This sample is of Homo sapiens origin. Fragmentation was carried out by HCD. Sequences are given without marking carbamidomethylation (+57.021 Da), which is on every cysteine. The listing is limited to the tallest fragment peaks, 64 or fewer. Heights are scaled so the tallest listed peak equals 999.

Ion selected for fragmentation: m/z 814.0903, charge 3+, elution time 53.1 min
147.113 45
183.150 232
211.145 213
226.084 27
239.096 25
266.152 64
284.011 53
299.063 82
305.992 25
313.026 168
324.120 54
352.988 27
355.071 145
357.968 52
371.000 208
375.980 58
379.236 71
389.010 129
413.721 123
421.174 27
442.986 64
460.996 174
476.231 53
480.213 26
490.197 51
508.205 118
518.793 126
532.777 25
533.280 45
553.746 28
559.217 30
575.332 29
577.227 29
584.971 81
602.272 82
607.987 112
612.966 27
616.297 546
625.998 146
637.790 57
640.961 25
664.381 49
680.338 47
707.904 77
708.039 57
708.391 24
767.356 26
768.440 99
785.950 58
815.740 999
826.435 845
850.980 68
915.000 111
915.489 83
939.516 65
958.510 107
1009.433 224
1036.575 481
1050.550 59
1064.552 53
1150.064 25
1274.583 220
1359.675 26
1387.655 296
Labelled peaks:
826.44	y8
616.30	y6
1036.58	y10
1387.66	b13-NH3
183.15	internal-LP-CO
1009.43	b9-NH3
1274.58	b12-NH3
211.15	internal-LP
518.79	y10++
413.72	y8++
508.21	b5-NH3
915.00	y17++
958.51	y18++
602.27	b11-NH3++
707.90	y14++
379.24	internal-PPAL
939.52	y9
266.15	internal-PPA
1050.55	y20++
785.95	y15++
637.79	b12-NH3++
324.12	b3-NH3
147.11	y1
575.33	y11++
553.75	b10-NH3++
421.17	b4-NH3
Top candidate: QPDPSSEERPPALPLPLPGGEEK [firm, 99%]
Mods: none
Calculated monoisotopic mass: 2439.2282 Da
Error: +8.6 ppm
Intensity explained: 56%
Cleavages seen: 11 of 22
Order not fixed by the main ion series: Q1-D3, P4-S5, P10-A12, P16-L17, P18-E22